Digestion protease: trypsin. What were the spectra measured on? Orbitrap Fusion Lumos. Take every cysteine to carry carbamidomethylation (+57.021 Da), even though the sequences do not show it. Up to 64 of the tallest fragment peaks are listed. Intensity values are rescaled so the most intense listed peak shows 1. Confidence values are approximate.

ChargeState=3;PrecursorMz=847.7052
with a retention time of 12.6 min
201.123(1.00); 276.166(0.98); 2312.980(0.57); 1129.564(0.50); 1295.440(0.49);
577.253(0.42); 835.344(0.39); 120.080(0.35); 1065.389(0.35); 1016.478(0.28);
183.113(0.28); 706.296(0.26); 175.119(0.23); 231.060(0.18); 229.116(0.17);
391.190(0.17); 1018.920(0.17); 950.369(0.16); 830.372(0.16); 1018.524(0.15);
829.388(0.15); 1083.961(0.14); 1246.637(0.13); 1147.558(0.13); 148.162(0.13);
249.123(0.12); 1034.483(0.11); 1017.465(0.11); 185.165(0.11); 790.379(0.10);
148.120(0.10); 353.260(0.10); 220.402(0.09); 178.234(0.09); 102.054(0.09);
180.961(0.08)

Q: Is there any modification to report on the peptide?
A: None to report.

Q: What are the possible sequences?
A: EVFEFRPELVDDDDEEADDTR (very high, 99%)

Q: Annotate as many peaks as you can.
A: [(175.119, "y1+ +R"), (276.166, "y2+ +T"), (391.190, "y3+ +D"), (577.253, "y5+ +AD"), (706.296, "y6+ +E"), (835.344, "y7+ +E"), (950.369, "y8+ +D"), (1065.389, "y9+ +D"), (1295.440, "y11+ +DD"), (1018.920, "y17++"), (2312.980, "y19+ +FE"), (229.116, "b2+ +EV"), (1034.483, "b8+"), (1147.558, "b9+ +L"), (1246.637, "b10+ +V"), (790.379, "b6-H2O+"), (1016.478, "b8-H2O+"), (1017.465, "b8-NH3+"), (1129.564, "b9-H2O+"), (102.054, "a1+"), (201.123, "a2+"), (231.060, "internal DD"), (120.080, "F immonium")]

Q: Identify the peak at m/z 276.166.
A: Ion: y2+. m/z: 276.166. Corresponds to the last 2 residues (TR), charge 1+.

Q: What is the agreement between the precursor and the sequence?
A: Calculated m/z: 847.7015; error: +4.4 ppm.

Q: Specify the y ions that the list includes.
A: y1, y2, y3, y5, y6, y7, y8, y9, y11, y17 and y19.

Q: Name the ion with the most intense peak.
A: The annotation at m/z 201.123 is a2+, which stands for the first 2 residues (EV), charge 1+, minus CO.